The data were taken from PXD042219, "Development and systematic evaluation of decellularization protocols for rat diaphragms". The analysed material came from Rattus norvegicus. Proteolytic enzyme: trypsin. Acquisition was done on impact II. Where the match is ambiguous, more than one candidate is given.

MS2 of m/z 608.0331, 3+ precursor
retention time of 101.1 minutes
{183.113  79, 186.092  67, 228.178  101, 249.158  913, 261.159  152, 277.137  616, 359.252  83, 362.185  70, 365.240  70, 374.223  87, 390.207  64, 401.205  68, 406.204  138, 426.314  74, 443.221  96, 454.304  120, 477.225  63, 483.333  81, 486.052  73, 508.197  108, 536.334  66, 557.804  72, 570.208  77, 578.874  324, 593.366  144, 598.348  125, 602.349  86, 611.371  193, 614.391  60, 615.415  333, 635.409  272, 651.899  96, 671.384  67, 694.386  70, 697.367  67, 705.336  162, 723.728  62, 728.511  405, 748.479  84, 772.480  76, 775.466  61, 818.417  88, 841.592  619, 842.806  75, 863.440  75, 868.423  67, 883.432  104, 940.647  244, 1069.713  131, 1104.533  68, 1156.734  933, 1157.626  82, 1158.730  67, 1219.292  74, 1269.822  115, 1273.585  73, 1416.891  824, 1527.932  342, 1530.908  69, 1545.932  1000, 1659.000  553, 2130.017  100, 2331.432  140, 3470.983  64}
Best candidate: YLEFISEVIIQVLKK 0.99
Mods: none
Error: +6.7 ppm
Explained intensity: 63%
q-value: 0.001
Stretches of unproven order: Q11-K15
Explained peaks:
m/z 249.16: a2
m/z 261.16: internal FI
m/z 390.21: internal LEF
m/z 406.20: b3
m/z 454.30: internal VIIQ
m/z 578.87: y10 2+
m/z 602.35: precursor-NH3 3+
m/z 615.42: y5
m/z 635.41: y11 2+
m/z 728.51: y6
m/z 841.59: y7
m/z 940.65: y8
m/z 1069.71: y9
m/z 1156.73: y10
m/z 1269.82: y11
m/z 1416.89: y12
m/z 1527.93: y13-H2O
m/z 1545.93: y13
m/z 1659.00: y14